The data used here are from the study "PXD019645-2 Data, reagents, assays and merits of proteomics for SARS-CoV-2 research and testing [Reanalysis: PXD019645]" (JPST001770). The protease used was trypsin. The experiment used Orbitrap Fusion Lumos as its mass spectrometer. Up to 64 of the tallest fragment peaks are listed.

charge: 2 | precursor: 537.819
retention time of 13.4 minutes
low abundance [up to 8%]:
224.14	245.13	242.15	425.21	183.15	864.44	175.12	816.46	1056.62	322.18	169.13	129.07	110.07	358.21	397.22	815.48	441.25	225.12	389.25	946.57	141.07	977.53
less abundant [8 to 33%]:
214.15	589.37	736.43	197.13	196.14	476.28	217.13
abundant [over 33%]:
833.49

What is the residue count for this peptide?
Residue count: 9.

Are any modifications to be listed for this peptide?
Modifications to report: none.

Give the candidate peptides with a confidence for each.
QLPFLSTLR
Certainty: 99%

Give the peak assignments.
y1: 175.12
a2: 214.15
int(PF-CO): 217.13
b2-H2O: 224.14
b2-NH3: 225.12
b2: 242.15
int(PF): 245.13
b3-NH3: 322.18
int(LPF): 358.21
y3: 389.25
y4: 476.28
y5: 589.37
y6: 736.43
y7-H2O: 815.48
y7-NH3: 816.46
y7: 833.49
y8: 946.57